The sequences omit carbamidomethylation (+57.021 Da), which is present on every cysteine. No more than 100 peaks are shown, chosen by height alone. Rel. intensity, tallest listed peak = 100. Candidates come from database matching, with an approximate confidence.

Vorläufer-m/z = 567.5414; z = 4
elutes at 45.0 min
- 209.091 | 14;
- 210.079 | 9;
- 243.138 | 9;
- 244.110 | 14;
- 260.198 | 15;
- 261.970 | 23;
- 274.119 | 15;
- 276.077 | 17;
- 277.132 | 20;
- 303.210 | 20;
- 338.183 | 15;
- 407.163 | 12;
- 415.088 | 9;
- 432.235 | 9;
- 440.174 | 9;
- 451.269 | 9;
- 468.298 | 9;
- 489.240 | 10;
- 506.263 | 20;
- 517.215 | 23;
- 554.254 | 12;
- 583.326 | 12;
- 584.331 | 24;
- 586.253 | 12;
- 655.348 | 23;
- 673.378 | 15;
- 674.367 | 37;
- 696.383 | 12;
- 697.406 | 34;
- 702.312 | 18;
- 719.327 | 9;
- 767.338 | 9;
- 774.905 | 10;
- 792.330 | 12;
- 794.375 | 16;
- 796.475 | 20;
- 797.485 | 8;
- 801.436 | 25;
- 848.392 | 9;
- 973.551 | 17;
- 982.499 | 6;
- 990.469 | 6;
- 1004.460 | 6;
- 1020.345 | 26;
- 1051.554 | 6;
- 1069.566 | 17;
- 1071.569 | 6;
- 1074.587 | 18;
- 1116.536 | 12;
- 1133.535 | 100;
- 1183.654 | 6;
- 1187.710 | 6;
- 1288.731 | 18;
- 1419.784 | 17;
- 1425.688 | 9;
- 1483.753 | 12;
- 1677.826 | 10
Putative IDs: {"ESVNAAFEMTLTEGNKLEKR": "fairly high"}
Modifications: none | Precursor mass error: +4.5 ppm | Bond coverage: 7 of 19 | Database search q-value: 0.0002 | Protein's organism: Mus musculus | Measured neutral mass: 2266.136 Da
Assigned peaks:
303.210 y2
554.254 b6-H2O
702.312 b7-NH3
719.327 b7
774.905 y13 2+
848.392 b8
973.551 y8
1069.566 y19 2+
1074.587 y9
1288.731 y11
1419.784 y12

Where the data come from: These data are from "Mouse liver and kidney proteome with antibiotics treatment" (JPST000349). This one is from Mus musculus. The sample: material: liver. Enzyme used for proteolysis: trypsin. The mass spectrometer was TripleTOF 5600.